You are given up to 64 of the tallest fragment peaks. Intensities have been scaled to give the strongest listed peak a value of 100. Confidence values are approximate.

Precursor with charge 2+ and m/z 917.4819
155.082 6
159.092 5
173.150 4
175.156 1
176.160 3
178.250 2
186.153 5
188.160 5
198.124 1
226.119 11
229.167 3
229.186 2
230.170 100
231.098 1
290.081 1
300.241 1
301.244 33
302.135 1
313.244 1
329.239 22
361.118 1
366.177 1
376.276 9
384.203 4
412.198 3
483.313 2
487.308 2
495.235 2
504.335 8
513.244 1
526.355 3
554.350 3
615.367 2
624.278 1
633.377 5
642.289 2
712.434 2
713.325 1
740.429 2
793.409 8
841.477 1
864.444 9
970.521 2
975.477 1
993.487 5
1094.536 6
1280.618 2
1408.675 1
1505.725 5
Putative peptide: [+229.1629]-VPGAWTEAC[+57.0215]EQK[+229.1629]
Chance of being right: 99%
Calculated mass: 1832.9497 Da; Mass error: -0.2 ppm; Bond coverage: 11 of 11; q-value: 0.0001; Protein match: Cytosolic 10-formyltetrahydrofolate dehydrogenase (ALDH1L1, O75891); Location: 230-241; Protein's organism: Homo sapiens; Stretches of unproven order: none
Annotation:
- y1, 376.276
- y2, 504.335
- y3, 633.377
- y4, 793.409
- y5, 864.444
- y6, 993.487
- y7, 1094.536
- y8, 1280.618
- y10, 1408.675
- y11, 1505.725
- b1, 329.239
- b3, 483.313
- b4, 554.350
- b5, 740.429
- b6, 841.477
- b7, 970.521
- y2-NH3, 487.308
- y3-H2O, 615.367
- y6-H2O, 975.477
- a1, 301.244
- a4, 526.355
- a5, 712.434
- internal-PG, 155.082
- internal-PGA, 226.119
- internal-TE, 231.098
- internal-C[+57.0215]E, 290.081
- internal-TEA, 302.135
- internal-EAC[+57.0215], 361.118
- internal-PGAW, 412.198
- internal-PGAWT, 513.244
- internal-PGAWTE, 642.289
- W immonium, 159.092
- whole tag, 230.170

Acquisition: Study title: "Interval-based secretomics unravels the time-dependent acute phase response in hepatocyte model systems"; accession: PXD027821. This one is from Homo sapiens. The sample: material: secretome (cell culture supernatant). Proteolysis was carried out with trypsin. Run on Q Exactive.